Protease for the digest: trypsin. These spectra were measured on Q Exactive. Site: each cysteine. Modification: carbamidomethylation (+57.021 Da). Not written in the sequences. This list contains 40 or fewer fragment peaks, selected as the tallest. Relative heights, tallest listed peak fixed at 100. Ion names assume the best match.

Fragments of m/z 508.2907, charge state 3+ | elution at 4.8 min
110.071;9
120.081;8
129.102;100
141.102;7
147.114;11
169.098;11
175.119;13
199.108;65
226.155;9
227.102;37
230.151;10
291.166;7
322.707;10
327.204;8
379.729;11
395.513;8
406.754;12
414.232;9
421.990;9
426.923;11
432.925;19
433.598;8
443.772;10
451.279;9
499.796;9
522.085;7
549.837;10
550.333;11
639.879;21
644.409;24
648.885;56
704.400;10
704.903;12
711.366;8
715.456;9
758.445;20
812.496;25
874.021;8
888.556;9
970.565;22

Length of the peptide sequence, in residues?
The peptide has 15 residues.

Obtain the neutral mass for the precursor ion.
Result 1521.850 Da; calc: (m/z − 1.00728) × 3.

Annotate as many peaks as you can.
129.102: y(1)-H2O
199.108: a(2)
648.885: y(13) 2+
227.102: b(2)
812.496: y(8)
644.409: y(6)
970.565: y(10)
639.879: y(13)-H2O 2+
432.925: y(13) 3+
704.903: y(14)-H2O 2+ isotope
406.754: y(8) 2+
147.114: y(1)
169.098: AP internal
704.400: y(14)-H2O 2+
230.151: TK internal
322.707: y(6) 2+
549.837: y(11) 2+
226.155: PK internal
414.232: PTKS internal
711.366: b(7)
327.204: PTK internal
291.166: y(3)
141.102: AP-CO internal

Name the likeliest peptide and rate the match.
PEPTKSAPAPKKGSK, high, 99%